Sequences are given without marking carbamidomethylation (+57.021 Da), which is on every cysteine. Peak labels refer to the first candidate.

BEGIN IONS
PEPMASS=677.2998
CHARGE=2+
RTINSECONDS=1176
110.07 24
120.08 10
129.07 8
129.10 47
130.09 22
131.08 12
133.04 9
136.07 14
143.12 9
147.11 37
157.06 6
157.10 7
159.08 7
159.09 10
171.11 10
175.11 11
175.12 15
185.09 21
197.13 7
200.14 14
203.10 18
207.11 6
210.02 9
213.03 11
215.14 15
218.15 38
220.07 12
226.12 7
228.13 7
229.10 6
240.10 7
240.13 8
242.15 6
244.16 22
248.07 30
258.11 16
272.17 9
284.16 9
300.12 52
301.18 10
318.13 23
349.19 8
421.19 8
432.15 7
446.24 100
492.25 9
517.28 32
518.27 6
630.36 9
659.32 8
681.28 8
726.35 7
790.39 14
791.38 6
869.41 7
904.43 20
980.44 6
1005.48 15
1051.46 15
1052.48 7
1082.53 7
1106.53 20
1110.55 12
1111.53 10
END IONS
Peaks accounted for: 446.24 y4, 129.10 y1-H2O, 218.15 y2, 147.11 y1, 517.28 y5, 248.07 b2, 130.09 y1-NH3, 1106.53 y10, 904.43 y8, 1005.48 y9, 790.39 y7, 200.14 y2-H2O, 220.07 a2, 133.04 Imm-C(cam), 630.36 y6, 349.19 y3, 432.15 b4-H2O
Proposed sequence: SCTTNCLAPMAK 99%
Modified residues: only the fixed ones; Matched intensity: 45%; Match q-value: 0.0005; Precursor neutral mass: 1352.585 Da; Peptide ends: one end was not made by the enzyme; Order not shown by the fragments: S1-C2

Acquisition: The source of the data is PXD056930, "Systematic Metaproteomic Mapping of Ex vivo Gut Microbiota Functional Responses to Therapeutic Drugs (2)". The sample: organism: human gut metagenome; material: feces (ex vivo cultured gut microbiota). The protease here was trypsin. Data were collected with HCD fragmentation on Orbitrap Exploris 480.